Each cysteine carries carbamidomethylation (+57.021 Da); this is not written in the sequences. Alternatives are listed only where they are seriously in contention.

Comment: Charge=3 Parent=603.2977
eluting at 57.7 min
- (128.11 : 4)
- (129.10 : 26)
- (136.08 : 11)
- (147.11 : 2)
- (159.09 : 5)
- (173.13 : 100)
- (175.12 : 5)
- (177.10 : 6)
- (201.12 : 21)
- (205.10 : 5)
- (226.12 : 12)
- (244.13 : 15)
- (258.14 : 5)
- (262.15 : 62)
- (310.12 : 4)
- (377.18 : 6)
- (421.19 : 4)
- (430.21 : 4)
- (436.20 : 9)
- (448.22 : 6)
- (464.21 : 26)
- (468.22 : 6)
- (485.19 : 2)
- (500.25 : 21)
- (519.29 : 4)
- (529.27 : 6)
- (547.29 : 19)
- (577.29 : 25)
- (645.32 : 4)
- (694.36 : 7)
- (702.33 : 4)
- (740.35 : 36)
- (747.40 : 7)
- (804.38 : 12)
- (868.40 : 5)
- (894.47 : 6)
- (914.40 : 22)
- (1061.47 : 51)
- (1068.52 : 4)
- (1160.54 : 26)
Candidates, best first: none found
Measured neutral mass: 1806.871 Da

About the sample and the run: Sampled organism(s): Homo sapiens. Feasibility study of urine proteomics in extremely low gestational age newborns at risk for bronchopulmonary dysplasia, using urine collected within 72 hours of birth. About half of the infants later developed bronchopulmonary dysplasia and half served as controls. Sample details: material: urine; time: within 72 hours of birth; extract: MStern Blotting tryptic digest. enzyme=trypsin. The peptide ions were fragmented by HCD; the mass spectrometer was Q Exactive.